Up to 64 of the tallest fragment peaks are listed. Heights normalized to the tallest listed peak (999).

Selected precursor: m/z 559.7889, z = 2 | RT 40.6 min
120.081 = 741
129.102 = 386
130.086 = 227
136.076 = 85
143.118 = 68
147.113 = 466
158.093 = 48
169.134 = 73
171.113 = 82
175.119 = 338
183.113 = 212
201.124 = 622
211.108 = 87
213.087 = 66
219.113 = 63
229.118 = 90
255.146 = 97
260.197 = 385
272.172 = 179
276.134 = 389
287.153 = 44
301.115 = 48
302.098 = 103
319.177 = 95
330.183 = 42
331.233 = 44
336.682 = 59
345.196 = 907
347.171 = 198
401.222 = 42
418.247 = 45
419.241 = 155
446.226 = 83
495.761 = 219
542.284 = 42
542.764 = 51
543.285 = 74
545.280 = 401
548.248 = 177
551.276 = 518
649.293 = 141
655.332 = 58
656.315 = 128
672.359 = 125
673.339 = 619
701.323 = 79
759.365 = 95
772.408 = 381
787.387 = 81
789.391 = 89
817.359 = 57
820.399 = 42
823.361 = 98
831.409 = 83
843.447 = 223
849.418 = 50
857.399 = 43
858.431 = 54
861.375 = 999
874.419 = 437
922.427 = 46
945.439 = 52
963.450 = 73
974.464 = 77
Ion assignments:
y1 +R	175.119
y5	545.280
y6 +Q	673.339
y7 +V	772.408
y8 +A	843.447
y9++ +F	495.761
b3 +AGF	276.134
b4 +A	347.171
y1-NH3	158.093
y6-NH3	656.315
a4	319.177
precursor-NH3++	551.276
F immonium	120.081
Top candidate: AGFAVQGNAQR [0.99]
PTMs: none
Chemical formula: C47H75N17O15
Mass error: +0.4 ppm
Explained intensity: 35%
Measured neutral mass: 1117.563 Da

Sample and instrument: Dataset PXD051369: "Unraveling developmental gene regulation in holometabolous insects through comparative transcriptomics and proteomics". The sample material stems from Bombyx mori. Experimental condition: material: whole animal; time: egg, freshly laid (white); stage: egg. The digesting enzyme was trypsin. Fragmentation by HCD; spectra measured on Orbitrap Exploris 480.